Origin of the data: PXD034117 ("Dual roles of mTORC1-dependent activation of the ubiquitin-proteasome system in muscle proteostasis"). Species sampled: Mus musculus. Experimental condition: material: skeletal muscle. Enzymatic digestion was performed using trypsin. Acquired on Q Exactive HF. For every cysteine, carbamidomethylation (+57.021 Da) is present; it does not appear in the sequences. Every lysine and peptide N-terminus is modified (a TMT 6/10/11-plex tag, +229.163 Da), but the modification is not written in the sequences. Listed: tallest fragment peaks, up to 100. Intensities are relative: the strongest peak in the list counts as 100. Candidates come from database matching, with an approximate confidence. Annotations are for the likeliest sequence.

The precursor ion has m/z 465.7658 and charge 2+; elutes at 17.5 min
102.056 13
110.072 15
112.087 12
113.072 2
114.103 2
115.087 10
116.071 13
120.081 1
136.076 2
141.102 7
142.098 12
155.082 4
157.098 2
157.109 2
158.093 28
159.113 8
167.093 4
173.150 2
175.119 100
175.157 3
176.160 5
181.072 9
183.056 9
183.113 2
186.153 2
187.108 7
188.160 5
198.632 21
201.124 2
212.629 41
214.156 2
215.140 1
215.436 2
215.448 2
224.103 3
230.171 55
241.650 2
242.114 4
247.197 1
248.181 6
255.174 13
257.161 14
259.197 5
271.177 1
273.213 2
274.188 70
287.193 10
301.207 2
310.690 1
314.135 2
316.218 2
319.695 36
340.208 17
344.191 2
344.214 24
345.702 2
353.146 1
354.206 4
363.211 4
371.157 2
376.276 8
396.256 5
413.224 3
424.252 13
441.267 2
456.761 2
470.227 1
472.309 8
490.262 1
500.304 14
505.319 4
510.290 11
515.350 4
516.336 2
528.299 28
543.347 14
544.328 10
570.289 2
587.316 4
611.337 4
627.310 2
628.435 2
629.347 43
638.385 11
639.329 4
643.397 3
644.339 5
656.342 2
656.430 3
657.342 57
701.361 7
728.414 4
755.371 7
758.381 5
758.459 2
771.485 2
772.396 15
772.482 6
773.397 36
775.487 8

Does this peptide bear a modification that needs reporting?
The answer is no.

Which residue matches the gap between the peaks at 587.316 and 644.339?
Subtraction gives 57.023, which matches the residue mass of glycine (G) (57.021).

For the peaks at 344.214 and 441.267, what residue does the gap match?
Spacing 97.053 -> proline (P), residue mass 97.053.

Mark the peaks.
102.06 imm E; 112.09 imm R-17; 157.11 y1-18; 158.09 y1-17; 175.12 y1; 224.10 internal-GPS-18; 230.17 whole tag; 242.11 internal-GPS; 257.16 y2-17; 259.20 a1; 274.19 y2; 287.19 b1; 314.14 internal-PSE; 316.22 a2; 344.21 b2; 371.16 internal-GPSE; 441.27 b3; 456.76 p-18^2; 490.26 y4; 500.30 a4; 510.29 b4-18; 528.30 b4; 570.29 y5-17; 587.32 y5; 627.31 y6-17; 629.35 a5; 639.33 b5-18; 644.34 y6; 657.34 b5

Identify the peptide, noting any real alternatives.
GGPSEVR
Conf.: firm

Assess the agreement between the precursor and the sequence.
m/z calculated: 465.7639. Resulting error: +4.0 ppm.

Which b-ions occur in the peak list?
b1, b2, b3, b4 and b5.